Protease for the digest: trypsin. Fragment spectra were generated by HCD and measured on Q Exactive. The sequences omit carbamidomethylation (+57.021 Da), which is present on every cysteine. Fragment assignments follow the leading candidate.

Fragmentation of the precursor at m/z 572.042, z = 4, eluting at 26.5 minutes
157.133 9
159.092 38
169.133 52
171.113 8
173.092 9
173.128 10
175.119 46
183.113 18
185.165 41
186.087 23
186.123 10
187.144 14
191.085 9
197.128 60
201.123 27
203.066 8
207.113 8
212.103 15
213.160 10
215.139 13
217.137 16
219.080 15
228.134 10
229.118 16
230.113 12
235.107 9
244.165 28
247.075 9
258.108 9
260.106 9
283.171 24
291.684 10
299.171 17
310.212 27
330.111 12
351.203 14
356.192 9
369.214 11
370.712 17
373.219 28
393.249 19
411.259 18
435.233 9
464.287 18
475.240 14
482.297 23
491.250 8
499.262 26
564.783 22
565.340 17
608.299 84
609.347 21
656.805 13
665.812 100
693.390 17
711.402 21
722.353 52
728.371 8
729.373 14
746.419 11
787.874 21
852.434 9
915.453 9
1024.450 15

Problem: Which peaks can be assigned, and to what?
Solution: [(169.133, "a2"), (173.092, "internal-TA"), (175.119, "y1"), (185.165, "internal-VI-CO"), (187.144, "internal-IT-CO"), (191.085, "internal-SM-CO"), (197.128, "b2"), (201.123, "internal-LD-CO"), (203.066, "internal-DS"), (212.103, "internal-NP"), (213.160, "internal-VI"), (215.139, "internal-IT"), (219.080, "internal-SM"), (229.118, "internal-LD"), (230.113, "internal-TQ"), (258.108, "internal-QE"), (260.106, "internal-QM"), (310.212, "b3"), (356.192, "y3-NH3"), (370.712, "y6++"), (373.219, "y3"), (393.249, "b4-H2O"), (411.259, "b4"), (435.233, "y7++"), (464.287, "b5-H2O"), (482.297, "b5"), (499.262, "y8++"), (564.783, "y9++"), (608.299, "y10++"), (609.347, "y5-NH3"), (656.805, "y11-H2O++"), (665.812, "y11++"), (693.390, "b7-H2O"), (711.402, "b7"), (722.353, "y12++"), (787.874, "y13++"), (852.434, "y7-NH3")]

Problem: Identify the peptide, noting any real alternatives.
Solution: PVITATQMLDSMQENPRPTR
Match confidence: 99%